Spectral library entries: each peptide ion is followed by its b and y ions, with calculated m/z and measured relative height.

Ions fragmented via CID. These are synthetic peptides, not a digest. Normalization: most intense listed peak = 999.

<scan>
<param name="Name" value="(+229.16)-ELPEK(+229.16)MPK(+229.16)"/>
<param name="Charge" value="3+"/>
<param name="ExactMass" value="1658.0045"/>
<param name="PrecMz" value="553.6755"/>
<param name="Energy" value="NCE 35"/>
<mz_array>359.213 376.276 472.297 473.328 481.317 528.329 545.838 569.350 593.849 594.365 604.369 642.375 650.907 698.392 1186.691 1187.722</mz_array>
<intensity_array>320 110 340 589 509 210 40 10 480 999 90 919 599 180 20 20</intensity_array>
<annotation>"b1" "y1" "b2" "y2" "y4^2" "b5^2" "y5^2" "b3" "b6^2" "y6^2" "y3" "b7^2" "y7^2" "b4" "b6" "y6"</annotation>
</scan>

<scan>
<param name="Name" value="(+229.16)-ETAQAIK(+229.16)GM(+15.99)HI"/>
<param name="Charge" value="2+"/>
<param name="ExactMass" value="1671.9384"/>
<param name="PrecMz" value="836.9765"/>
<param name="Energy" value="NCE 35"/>
<mz_array>269.161 359.213 416.196 460.260 473.218 531.298 600.871 607.350 629.382 657.874 659.356 702.900 730.393 771.429 830.476 843.477 943.560 1014.597 1142.655 1200.735 1213.693 1257.757 1314.740 1404.792</mz_array>
<intensity_array>71 133 41 92 92 153 285 20 153 112 285 285 459 999 92 194 163 163 82 306 71 71 143 51</intensity_array>
<annotation>"y2" "b1" "y3" "b2" "y4" "b3" "b7^2" "y9^2" "b8^2" "y10^2" "b4" "b9^2" "b5" "b10^2" "y5" "b6" "y6" "y7" "y8" "b7" "y9" "b8" "y10" "b9"</annotation>
</scan>

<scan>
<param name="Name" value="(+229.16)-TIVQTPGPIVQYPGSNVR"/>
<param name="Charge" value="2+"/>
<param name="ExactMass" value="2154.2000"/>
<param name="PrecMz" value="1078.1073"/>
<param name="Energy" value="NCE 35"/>
<mz_array>331.218 444.302 543.370 629.337 643.846 671.429 772.477 792.400 913.002 920.458 926.551 1019.527 1023.604 1136.688 1229.664 1235.756 1286.685 1363.815 1383.738 1484.786 1526.878 1612.844 1711.913 1824.997 1981.096</mz_array>
<intensity_array>49 164 197 164 49 328 377 115 16 98 49 131 33 65 65 65 82 82 999 213 98 131 98 49 16</intensity_array>
<annotation>"b1" "b2" "b3" "y6" "y12^2" "b4" "b5" "y7" "y17^2" "y8" "b7" "y9" "b8" "b9" "y11" "b10" "y12" "b11" "y13" "y14" "b12" "y15" "y16" "y17" "b17"</annotation>
</scan>